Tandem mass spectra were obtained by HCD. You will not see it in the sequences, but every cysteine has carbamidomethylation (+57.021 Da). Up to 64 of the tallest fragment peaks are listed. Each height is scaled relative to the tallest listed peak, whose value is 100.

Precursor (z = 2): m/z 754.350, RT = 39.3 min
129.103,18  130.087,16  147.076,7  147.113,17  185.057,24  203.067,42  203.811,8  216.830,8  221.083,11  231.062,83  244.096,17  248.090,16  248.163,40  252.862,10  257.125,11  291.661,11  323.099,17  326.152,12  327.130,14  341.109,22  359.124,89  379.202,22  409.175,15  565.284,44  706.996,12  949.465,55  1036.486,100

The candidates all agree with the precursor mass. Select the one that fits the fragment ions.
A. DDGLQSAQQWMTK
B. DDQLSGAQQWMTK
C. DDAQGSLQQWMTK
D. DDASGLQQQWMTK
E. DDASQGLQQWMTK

Select B (DDQLSGAQQWMTK). Matched b and y ions per candidate: 5 for A, 8 for B, 5 for C, 6 for D and 5 for E.

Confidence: 0.99
Peaks accounted for: {"129.10": "y1-H2O", "130.09": "y1-NH3", "147.11": "y1", "203.07": "a2", "231.06": "b2", "244.10": "int. DQ", "248.16": "y2", "257.13": "int. QQ", "341.11": "b3-H2O", "359.12": "b3", "379.20": "y3", "565.28": "y4", "949.47": "y8", "1036.49": "y9"}